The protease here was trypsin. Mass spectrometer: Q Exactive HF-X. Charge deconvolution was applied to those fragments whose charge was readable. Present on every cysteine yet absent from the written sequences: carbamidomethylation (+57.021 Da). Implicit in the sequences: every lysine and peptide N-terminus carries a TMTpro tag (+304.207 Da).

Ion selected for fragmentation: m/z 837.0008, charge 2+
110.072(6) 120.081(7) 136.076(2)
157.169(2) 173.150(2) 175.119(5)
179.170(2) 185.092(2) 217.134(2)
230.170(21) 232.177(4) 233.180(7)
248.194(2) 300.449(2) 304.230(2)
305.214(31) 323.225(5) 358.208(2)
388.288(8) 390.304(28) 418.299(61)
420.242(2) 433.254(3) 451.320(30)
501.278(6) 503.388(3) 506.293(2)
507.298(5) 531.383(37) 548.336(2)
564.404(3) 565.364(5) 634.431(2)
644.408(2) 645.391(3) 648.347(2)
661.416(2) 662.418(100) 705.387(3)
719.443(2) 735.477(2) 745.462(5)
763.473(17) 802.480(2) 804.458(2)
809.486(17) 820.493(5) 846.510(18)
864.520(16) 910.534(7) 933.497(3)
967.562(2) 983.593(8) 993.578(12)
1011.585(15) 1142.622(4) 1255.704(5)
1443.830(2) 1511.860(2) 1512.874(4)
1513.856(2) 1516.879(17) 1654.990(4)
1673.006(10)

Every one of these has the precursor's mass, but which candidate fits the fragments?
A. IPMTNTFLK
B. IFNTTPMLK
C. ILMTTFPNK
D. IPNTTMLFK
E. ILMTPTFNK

C
Counting the matched b and y ions gives 4 for A, 5 for B, 13 for C, 3 for D and 11 for E.

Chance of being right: 99%
Marked peaks: 662.418 is b(3); 418.299 is b(1); 531.383 is b(2); 305.214 is tag ion; 451.320 is y(1); 390.304 is a(1); 846.510 is b(5)-H2O; 809.486 is y(4); 763.473 is b(4); 864.520 is b(5); 1011.585 is b(6); 993.578 is b(6)-H2O; 1673.006 is p; 983.593 is a(6); 120.081 is imm F; 910.534 is y(5); 565.364 is y(2); 745.462 is b(4)-H2O; 1255.704 is y(8); 1142.622 is y(7); 645.391 is y(3)-NH3; 503.388 is a(2); 634.431 is a(3); 644.408 is b(3)-H2O; 735.477 is a(4); 506.293 is y(6)++; 548.336 is y(2)-NH3